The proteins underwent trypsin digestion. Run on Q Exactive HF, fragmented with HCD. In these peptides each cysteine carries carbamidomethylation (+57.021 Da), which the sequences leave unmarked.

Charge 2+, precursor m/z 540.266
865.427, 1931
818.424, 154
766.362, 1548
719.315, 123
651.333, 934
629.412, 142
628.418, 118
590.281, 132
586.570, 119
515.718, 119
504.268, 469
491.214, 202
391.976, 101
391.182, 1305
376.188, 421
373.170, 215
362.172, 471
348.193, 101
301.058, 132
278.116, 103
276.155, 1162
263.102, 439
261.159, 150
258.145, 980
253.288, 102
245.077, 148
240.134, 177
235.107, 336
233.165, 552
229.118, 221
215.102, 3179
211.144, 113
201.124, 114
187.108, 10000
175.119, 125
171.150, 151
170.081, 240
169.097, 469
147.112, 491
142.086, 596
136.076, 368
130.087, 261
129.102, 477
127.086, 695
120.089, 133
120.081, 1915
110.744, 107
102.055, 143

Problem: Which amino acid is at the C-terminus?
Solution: K = lysine.

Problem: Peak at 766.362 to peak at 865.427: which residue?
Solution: Between the peaks lies a gap of 99.065, matching valine (V), for which the residue mass is 99.068.

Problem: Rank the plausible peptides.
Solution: DVVDFIDEK, 0.99

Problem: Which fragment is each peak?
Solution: y_1 at 147.112, y_2 at 276.155, y_3 at 391.182, y_4 at 504.268, y_5 at 651.333, y_6 at 766.362, y_7 at 865.427, b_2 at 215.102, y_1-H2O at 129.102, y_1-NH3 at 130.087, y_2-H2O at 258.145, y_3-H2O at 373.170, a_2 at 187.108, int(ID-CO) at 201.124, int(ID) at 229.118, int(FI-CO) at 233.165, int(DF-CO) at 235.107, int(DE) at 245.077, int(FI) at 261.159, int(DF) at 263.102, int(VDF) at 362.172, int(DFI) at 376.188, int(DFID) at 491.214, immonium E at 102.055, immonium F at 120.081

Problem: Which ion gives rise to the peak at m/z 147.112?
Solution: m/z 147.112 corresponds to y_1, i.e. the last residue (K), charge 1+.

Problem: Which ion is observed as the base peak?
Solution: m/z 187.108 represents a_2, namely the first 2 residues (DV), charge 1+, minus CO.